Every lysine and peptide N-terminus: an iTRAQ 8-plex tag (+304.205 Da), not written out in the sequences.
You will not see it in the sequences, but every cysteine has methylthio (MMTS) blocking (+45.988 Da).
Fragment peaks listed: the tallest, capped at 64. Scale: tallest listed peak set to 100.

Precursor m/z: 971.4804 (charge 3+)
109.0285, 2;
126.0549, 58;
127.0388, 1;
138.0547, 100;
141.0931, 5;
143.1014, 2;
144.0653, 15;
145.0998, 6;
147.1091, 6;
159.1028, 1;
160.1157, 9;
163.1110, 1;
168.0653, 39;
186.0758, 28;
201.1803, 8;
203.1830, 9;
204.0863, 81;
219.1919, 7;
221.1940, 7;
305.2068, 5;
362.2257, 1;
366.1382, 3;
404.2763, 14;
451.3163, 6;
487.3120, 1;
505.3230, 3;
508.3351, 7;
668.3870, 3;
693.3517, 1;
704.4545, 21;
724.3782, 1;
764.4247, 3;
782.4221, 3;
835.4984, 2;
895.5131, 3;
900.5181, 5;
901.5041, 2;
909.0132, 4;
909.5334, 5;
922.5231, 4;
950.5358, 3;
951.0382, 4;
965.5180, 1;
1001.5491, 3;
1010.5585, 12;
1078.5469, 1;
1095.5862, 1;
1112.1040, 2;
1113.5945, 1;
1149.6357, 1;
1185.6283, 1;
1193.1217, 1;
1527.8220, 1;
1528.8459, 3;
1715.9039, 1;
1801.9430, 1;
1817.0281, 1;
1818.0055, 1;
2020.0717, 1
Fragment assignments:
ion	m/z
y1	451.3163
y2	508.3351
y4	704.4545
y5	835.4984
y6	922.5231
b1	404.2763
b2	505.3230
b3	668.3870
b4	782.4221
b5	895.5131
b7	1113.5945
b2-H2O	487.3120
b4-H2O	764.4247
b6-NH3	965.5180
b7-H2O	1095.5862
ox HexNAc fragment	138.0547
ox HexNAc fragment	144.0653
ox HexNAc-2H2O	168.0653
ox HexNAc-H2O	186.0758
ox HexNAc	204.0863
ox HexHexNAc	366.1382
Y0 2+	909.0132
Y1 2+	1010.5585
Y2 2+	1112.1040
Y3 2+	1193.1217
Y0	1817.0281
Proposed sequence: VTYN[+1095.3966]LSMPVGK [90%]
Mods: an N-glycan of composition HexNAc3Hex3 on N4 | Molecular formula: C110[13C]14H206N22[15N]2O52S | Monoisotopic mass: 2911.4344 Da | Precursor error: -5.2 ppm | Bond coverage: 9 of 10

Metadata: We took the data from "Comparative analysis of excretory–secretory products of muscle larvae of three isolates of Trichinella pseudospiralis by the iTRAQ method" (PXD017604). The sample is from Trichinella pseudospiralis. Sample details: material: excretory-secretory products of muscle larvae; time: muscle larva stage; isolates mixed: USA, Australia, Russia (2 channels each). The digesting enzyme was trypsin. MS instrument: Q Exactive.